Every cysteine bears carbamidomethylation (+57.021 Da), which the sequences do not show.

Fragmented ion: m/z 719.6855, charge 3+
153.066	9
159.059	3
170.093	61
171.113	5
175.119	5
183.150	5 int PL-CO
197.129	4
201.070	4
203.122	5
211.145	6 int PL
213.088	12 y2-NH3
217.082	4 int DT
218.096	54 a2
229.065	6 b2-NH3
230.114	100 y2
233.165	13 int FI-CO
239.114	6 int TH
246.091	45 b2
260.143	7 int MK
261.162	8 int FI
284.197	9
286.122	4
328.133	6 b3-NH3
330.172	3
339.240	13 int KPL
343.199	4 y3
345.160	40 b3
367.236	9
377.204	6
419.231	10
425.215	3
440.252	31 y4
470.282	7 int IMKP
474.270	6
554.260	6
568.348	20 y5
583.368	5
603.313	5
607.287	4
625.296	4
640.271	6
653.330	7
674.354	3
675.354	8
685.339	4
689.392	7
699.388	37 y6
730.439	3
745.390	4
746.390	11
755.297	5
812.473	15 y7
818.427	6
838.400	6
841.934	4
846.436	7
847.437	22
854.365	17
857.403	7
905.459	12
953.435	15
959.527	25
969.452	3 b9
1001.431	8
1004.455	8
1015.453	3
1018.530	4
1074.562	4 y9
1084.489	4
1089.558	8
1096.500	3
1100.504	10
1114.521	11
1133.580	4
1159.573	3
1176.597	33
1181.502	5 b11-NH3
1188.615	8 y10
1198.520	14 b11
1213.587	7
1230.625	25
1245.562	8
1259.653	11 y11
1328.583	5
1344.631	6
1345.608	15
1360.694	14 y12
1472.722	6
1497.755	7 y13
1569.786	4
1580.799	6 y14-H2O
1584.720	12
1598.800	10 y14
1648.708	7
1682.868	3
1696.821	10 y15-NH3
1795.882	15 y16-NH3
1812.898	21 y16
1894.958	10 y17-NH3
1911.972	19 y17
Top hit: NMVVDTHTANDFIMKPLPN (confidence 0.99)
Elemental formula: C94H149N25O29S2
Theoretical neutral mass: 2156.0394 Da
Precursor mass error: -2.2 ppm
Bond coverage: 15 of 18
Residues the ladder does not order: N1-M2, V4-D5, P18-N19

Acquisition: The sample is from Enterobacter cloacae. Digestion enzyme: trypsin. Measurements were performed with Q Exactive Plus as the instrument. The software merged each recognised isotope cluster into one peak at charge 1.